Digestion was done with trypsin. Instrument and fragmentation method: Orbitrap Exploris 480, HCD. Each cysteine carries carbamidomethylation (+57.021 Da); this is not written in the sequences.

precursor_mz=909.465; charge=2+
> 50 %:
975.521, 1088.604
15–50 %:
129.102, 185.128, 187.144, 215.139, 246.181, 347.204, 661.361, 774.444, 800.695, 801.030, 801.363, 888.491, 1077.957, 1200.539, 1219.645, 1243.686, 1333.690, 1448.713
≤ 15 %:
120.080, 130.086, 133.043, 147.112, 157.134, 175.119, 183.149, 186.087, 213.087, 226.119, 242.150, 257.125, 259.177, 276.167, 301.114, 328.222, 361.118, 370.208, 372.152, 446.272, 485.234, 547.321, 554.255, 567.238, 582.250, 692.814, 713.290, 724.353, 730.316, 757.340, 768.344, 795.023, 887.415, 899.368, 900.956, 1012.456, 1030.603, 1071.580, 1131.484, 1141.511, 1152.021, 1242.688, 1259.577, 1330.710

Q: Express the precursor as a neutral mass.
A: Taking the proton mass 1.00728 off the m/z and then multiplying by 2 gives 1816.915 Da.

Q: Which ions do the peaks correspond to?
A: 175.119 (y1 +R), 276.167 (y2 +T), 347.204 (y3 +A), 446.272 (y4 +V), 547.321 (y5 +T), 661.361 (y6 +N), 774.444 (y7 +I), 888.491 (y8 +N), 975.521 (y9 +S), 1088.604 (y10 +L), 1219.645 (y11 +M), 1333.690 (y12 +N), 1448.713 (y13 +D), 185.128 (b2 +LA), 242.150 (b3 +G), 370.208 (b4 +Q), 485.234 (b5 +D), 730.316 (b7 +NM), 1071.580 (y10-NH3), 582.250 (b6-NH3), 713.290 (b7-NH3), 157.134 (a2), 900.956 (precursor-NH3(2+)), 186.087 (GQ internal), 257.125 (AGQ internal), 301.114 (GQD internal), 361.118 (DNM internal), 372.152 (AGQD internal)

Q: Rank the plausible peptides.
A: LAGQDNMLSNINTVATR
Match probability: 0.99

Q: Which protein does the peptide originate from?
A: Cupin type-1 domain-containing protein (HID58_002836, A0ABQ8ENE9, Brassica napus), residues 422 to 438 (not unique: other genes encoding it, 2).

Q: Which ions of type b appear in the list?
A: b2, b3, b4, b5 and b7.

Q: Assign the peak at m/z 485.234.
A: The signal at m/z 485.234 corresponds to b5, namely the first 5 residues (LAGQD), charge 1+.